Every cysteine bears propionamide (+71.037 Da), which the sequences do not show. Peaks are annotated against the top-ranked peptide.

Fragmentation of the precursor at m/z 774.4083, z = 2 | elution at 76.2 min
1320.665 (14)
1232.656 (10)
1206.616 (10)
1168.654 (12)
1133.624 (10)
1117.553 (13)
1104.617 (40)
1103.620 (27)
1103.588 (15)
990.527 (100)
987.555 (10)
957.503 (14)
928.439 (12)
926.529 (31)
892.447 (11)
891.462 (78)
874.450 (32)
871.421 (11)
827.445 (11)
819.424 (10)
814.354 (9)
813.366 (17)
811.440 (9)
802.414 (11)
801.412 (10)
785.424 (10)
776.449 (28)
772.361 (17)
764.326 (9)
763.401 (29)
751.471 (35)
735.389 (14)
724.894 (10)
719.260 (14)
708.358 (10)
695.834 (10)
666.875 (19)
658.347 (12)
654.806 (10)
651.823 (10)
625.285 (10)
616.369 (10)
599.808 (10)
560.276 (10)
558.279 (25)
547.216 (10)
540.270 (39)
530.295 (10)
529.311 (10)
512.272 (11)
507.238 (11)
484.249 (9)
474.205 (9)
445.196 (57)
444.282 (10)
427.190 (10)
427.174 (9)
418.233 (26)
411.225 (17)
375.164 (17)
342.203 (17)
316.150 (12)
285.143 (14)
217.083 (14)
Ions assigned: 418.233 (y4+), 616.369 (y6+ +VV), 763.401 (y7+ +M[+15.9949]), 891.462 (y8+ +Q), 990.527 (y9+ +V), 1103.620 (y10+ +L), 1232.656 (y11+ +E), 217.083 (b2+ +SE), 316.150 (b3+ +V), 445.196 (b4+ +E), 558.279 (b5+ +L), 874.450 (y8-NH3+), 926.529 (y9-CH4SO+), 1168.654 (y11-CH4SO+), 427.190 (b4-H2O+), 540.270 (b5-H2O+), 342.203 (internal VEL)
Top candidate: SEVELVQM[+15.9949]VVDGVK (prob. 0.99)
Modified residues: oxidation on M8; Molecular formula: C66H114N16O24S; Calculated mass: 1546.7913 Da; Error: +7.0 ppm; Explained intensity: 46%; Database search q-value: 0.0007; Source protein: Creatine kinase B-type (CKB, P12277); Protein's organism: Homo sapiens

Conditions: The sample was taken from Homo sapiens. Experimental condition: material: cerebral cortex; clinical group: Alzheimer disease; extract: sarkosyl-insoluble fraction. Peptides were produced with trypsin as the protease. The experiment used timsTOF Pro as its mass spectrometer.